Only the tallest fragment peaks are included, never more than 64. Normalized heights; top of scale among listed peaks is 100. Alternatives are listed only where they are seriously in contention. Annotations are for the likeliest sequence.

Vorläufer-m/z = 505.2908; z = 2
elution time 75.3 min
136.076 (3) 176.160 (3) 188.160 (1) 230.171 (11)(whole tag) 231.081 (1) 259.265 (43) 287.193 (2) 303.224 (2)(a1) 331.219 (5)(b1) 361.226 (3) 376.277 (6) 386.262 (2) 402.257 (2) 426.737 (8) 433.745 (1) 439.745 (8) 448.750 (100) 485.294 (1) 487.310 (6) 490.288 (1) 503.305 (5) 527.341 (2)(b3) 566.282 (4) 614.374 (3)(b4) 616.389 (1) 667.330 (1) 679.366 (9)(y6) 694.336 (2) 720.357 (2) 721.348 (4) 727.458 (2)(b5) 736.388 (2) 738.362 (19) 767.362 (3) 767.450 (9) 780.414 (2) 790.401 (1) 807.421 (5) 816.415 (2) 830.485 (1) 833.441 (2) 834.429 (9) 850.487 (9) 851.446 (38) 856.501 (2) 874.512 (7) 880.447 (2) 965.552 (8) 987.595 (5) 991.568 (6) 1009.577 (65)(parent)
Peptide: (+229.16)-TPVSLEL with a sodium ion in place of a proton (+21.982 Da) (unlocalised)
Estimated confidence: 40%
Close rivals: other (60%)

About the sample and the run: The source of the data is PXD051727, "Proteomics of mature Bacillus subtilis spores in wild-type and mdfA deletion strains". The sample was prepared from Bacillus subtilis PY79. Experimental condition: strain: PY79; material: mature spores; extract: high pH reversed-phase peptide fraction; fraction: 3. Enzyme used for proteolysis: trypsin. The experiment used Orbitrap Fusion as its mass spectrometer.